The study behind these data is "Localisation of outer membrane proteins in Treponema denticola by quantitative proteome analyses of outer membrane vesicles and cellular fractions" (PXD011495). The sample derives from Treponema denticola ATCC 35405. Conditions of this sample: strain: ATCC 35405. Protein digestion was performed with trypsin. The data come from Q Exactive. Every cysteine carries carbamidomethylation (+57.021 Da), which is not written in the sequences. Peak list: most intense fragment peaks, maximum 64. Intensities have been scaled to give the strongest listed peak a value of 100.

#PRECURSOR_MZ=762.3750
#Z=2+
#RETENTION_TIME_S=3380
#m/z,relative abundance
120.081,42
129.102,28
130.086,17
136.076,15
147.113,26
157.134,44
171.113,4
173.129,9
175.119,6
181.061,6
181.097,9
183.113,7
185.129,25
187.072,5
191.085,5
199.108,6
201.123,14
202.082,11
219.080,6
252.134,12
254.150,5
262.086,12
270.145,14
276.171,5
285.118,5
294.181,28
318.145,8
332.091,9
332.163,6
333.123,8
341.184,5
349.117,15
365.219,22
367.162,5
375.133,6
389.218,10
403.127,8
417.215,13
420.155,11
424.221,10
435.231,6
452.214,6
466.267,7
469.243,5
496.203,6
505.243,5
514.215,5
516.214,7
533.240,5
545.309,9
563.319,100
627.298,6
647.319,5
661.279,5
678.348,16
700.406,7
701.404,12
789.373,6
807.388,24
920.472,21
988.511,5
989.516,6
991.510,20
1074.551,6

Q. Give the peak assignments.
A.
ion	m/z
y1 +K	147.113
y2 +F	294.181
y3 +A	365.219
y4 +T	466.267
y5 +P	563.319
y6 +D	678.348
y7 +E	807.388
y8 +I	920.472
y9 +A	991.510
b2 +AL	185.129
b5 +SNM[Oxidation]	533.240
y1-H2O	129.102
y1-NH3	130.086
y2-H2O	276.171
y5-H2O	545.309
y7-H2O	789.373
y10-CH4SO	1074.551
b3-H2O	254.150
b5-CH4SO	469.243
b5-NH3	516.214
a2	157.134
a5	505.243
internal-PT-CO	171.113
internal-LS-CO	173.129
internal-PT-H2O	181.097
internal-LS-H2O	183.113
internal-M[Oxidation]A-CO	191.085
internal-PT	199.108
internal-LS	201.123
internal-SN	202.082
internal-M[Oxidation]A	219.080
internal-PTA-H2O	252.134
internal-NM[Oxidation]	262.086
internal-PTA	270.145
internal-M[Oxidation]AI	332.163
internal-NM[Oxidation]A	333.123
internal-SNM[Oxidation]	349.117
internal-PTAF	417.215
internal-SNM[Oxidation]A	420.155
immonium F	120.081

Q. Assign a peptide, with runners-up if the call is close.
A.
- ALSNM[Oxidation]AIEDPTAFK: 0.99

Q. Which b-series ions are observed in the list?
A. b2 and b5.